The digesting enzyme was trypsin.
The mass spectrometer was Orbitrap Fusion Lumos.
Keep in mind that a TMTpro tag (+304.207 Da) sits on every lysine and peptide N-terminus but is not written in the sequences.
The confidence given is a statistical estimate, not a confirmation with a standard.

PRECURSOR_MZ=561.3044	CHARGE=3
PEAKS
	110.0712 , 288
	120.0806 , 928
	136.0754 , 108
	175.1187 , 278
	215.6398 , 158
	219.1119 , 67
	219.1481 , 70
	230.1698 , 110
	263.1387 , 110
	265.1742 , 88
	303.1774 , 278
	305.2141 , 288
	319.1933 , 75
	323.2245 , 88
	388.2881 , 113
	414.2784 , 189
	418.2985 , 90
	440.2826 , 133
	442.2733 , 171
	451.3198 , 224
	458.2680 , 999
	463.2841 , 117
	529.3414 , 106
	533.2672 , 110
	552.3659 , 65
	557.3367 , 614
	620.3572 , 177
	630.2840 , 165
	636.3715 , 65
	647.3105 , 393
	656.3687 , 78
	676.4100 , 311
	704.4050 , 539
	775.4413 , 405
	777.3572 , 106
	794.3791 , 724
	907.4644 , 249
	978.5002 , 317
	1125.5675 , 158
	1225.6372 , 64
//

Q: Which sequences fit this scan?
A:
1. HVFSIFNTEQR, 99%

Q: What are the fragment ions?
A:
120.0806: immonium F
794.3791: y(6)
775.4413: b(4)
647.3105: y(5)
305.2141: cleaved tag
110.0712: immonium H
175.1187: y(1)
303.1774: y(2)
907.4644: y(7)
414.2784: a(1)
442.2733: b(1)
630.2840: y(5)-NH3
533.2672: y(4)
777.3572: y(6)-NH3

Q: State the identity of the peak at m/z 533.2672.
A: That peak, m/z 533.2672, is y(4): the last 4 residues (TEQR), charge 1+.